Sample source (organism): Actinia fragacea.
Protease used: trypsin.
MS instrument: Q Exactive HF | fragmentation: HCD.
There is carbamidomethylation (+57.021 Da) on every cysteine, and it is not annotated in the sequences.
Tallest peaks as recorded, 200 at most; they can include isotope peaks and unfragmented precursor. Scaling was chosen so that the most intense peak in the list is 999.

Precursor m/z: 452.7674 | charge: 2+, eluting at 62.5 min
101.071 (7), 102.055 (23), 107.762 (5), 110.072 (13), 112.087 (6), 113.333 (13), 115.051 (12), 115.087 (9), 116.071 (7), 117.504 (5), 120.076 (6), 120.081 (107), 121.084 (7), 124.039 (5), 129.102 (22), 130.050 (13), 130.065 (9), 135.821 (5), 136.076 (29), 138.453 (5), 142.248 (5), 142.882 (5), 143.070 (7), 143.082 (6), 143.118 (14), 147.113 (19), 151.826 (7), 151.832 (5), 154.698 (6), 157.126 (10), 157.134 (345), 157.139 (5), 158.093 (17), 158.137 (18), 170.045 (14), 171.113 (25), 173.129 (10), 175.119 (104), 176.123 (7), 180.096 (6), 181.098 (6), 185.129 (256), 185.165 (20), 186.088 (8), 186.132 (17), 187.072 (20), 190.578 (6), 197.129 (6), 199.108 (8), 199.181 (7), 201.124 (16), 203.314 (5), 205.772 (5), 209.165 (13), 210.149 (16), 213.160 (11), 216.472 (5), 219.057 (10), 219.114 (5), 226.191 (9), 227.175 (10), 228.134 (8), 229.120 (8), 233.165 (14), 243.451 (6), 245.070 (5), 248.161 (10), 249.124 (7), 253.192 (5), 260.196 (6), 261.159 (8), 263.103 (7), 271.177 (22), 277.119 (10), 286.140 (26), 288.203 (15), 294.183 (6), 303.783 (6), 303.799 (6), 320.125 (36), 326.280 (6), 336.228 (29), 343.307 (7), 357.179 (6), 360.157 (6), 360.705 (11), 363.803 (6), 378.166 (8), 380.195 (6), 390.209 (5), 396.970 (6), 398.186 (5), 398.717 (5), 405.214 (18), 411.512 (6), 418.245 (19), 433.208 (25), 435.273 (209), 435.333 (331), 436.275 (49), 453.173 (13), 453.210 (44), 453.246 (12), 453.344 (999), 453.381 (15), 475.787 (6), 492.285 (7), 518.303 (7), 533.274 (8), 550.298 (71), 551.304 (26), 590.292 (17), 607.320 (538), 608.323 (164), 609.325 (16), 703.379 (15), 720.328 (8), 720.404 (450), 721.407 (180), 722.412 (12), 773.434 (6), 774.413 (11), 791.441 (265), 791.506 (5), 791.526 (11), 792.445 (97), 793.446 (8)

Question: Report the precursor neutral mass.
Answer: 903.520 Da, which is the difference m/z − 1.00728 multiplied by 2.

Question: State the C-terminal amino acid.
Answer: R, that is, arginine.

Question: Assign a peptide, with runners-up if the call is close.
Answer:
#1 LAIGDFLR (firm, 99%)

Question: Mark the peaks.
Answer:
mz,ion
175.119,y1
288.203,y2
435.273,y3
550.298,y4
607.320,y5
720.404,y6
360.705,y6++
791.441,y7
185.129,b2
158.093,y1-NH3
271.177,y2-NH3
418.245,y3-NH3
533.274,y4-NH3
590.292,y5-NH3
703.379,y6-NH3
773.434,y7-H2O
774.413,y7-NH3
157.134,a2
143.118,internal IG-CO
171.113,internal IG
233.165,internal FL-CO
261.159,internal FL
263.103,internal DF
286.140,internal IGD
320.125,internal GDF
357.179,internal AIGD
433.208,internal IGDF
112.087,immonium R-NH3
120.081,immonium F
121.084,immonium F isotope
158.137,a2 isotope
176.123,y1 isotope
186.132,b2 isotope
436.275,y3 isotope
551.304,y4 isotope
608.323,y5 isotope
609.325,y5 2nd isotope
721.407,y6 isotope
722.412,y6 2nd isotope
792.445,y7 isotope
793.446,y7 2nd isotope

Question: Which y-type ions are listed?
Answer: y1, y2, y3, y4, y5, y6 and y7.

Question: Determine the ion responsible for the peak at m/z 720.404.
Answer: m/z 720.404 is identified as y6, representing the last 6 residues (IGDFLR), charge 1+.